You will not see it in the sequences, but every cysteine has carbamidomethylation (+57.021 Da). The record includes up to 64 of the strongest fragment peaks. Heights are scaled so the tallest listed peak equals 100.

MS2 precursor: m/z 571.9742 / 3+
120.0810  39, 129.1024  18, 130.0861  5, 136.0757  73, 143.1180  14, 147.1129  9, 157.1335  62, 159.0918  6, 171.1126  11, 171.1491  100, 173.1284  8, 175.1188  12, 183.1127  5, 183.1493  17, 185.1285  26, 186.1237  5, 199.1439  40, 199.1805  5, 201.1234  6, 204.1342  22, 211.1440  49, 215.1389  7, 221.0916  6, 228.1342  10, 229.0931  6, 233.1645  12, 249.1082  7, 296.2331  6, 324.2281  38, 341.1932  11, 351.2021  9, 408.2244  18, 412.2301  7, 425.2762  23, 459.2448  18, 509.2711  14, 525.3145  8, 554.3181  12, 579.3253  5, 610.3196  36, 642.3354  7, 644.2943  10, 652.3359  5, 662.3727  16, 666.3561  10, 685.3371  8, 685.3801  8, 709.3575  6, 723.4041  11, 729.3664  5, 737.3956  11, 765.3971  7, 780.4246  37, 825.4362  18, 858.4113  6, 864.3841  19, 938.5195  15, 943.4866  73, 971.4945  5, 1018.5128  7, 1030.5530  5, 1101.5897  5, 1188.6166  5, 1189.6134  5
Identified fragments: 147.1129 (y1+), 204.1342 (y2+), 341.1932 (y3+), 412.2301 (y4+), 525.3145 (y5+), 662.3727 (y6+), 825.4362 (y7+), 938.5195 (y8+), 1101.5897 (y9+), 1188.6166 (y10+), 765.3971 (y13++), 185.1285 (b2+), 129.1024 (y1-H2O+), 130.0861 (y1-NH3+), 186.1237 (y2-H2O+), 509.2711 (b5-NH3+), 157.1335 (a2+), 459.2448 (internal-HLAH), 136.0757 (imm. Y), 1189.6134 (y10+ M+1)
Likeliest peptide: ALLNNSYLYHLAHGK
Confidence: high, 99%
Could also be: nothing close
Modifications: none | Chemical formula: C79H120N22O21 | Monoisotopic mass: 1712.8998 Da | Intensity explained: 32% | Bond coverage: 11 of 14 | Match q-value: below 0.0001 | Protein match: Dihydrolipoyl dehydrogenase (dldh, A0A8P4GCD7) | Position in protein: 89-103 | Organism: Dicentrarchus labrax
Likely co-fragmented peptide: VVYGITTGFGK (2+), giving 199.1439 (b2+), 351.2021 (y3+), 408.2244 (y4+), 610.3196 (y6+), 723.4041 (y7+), 780.4246 (y8+), 943.4866 (y9+)

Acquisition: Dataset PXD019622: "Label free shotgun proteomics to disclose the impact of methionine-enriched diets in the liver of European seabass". Source organism: Dicentrarchus labrax. Experimental condition: material: liver; time: 85 days of feeding. The sample was digested using trypsin. Note that the instrument was Q Exactive.